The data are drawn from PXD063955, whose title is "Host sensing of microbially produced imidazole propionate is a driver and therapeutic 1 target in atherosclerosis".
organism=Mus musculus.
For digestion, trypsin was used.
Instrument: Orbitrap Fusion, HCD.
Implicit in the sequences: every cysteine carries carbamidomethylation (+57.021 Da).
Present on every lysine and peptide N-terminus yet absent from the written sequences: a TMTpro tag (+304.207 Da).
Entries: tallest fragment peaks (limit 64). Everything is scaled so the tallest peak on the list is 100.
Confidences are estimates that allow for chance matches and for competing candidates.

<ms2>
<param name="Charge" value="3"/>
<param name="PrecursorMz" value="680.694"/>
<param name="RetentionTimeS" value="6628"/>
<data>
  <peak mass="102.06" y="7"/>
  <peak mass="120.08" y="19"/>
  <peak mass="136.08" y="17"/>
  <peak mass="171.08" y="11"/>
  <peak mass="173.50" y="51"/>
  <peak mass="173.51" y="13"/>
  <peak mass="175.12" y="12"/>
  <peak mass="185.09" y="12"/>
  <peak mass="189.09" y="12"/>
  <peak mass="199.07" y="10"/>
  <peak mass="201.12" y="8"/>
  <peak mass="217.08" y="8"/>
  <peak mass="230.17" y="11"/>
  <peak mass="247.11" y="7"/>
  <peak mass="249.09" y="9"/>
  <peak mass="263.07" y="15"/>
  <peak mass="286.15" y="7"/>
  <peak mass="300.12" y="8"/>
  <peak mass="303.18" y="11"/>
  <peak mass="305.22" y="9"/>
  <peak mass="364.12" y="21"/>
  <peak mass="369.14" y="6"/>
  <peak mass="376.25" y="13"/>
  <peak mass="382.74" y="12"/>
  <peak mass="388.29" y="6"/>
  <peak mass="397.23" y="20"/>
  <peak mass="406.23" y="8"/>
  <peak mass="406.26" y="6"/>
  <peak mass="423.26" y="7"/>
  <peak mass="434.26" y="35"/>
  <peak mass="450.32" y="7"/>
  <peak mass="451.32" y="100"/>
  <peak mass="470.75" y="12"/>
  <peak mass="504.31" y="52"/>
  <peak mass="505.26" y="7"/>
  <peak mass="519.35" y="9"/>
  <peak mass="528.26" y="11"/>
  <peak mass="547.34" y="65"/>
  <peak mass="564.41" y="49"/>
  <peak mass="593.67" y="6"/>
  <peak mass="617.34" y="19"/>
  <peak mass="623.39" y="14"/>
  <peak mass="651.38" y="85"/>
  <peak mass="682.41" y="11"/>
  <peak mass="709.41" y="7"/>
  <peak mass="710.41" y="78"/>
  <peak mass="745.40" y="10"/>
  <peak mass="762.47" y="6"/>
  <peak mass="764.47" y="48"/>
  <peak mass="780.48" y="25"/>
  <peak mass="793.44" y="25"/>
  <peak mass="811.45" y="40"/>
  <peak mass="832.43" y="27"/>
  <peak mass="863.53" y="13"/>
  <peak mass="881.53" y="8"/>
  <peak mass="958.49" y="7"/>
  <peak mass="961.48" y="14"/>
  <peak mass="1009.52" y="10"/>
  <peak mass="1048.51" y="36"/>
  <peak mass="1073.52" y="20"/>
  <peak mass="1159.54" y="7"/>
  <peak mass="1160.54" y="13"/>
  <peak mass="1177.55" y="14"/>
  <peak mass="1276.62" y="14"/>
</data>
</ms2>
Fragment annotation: 175.12 y1 | 303.18 y2 | 617.34 y5 | 745.40 y6 | 832.43 y7 | 961.48 y8 | 1048.51 y9 | 1177.55 y10 | 1276.62 y11 | 376.25 b1 | 504.31 b2 | 651.38 b3 | 764.47 b4 | 863.53 b5 | 286.15 y2-NH3 | 1159.54 y10-H2O | 623.39 a3 | 102.06 imm. E | 120.08 imm. F | 305.22 cleaved tag
Leading candidate: AQFLVESESQNTVQR
Confidence: confident, 99%
Modifications: only the fixed ones | Molecular formula: C81[13C]7H143N23[15N]2O30 | Calculated monoisotopic mass: 2039.0608 Da | Intensity explained: 34% | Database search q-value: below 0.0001 | Protein match: DNA excision repair protein ERCC-6-like (Ercc6l, Q8BHK9) | Species: Mus musculus
Probable second peptide in the scan: EIYTM(ox)DSTTDIK, charge 3, m/z 681.03; its peaks: 451.32 y1 | 547.34 b2 | 564.41 y2 | 710.41 b3 | 780.48 y4 | 811.45 b4 | 881.53 y5 | 958.49 b5 | 1073.52 b6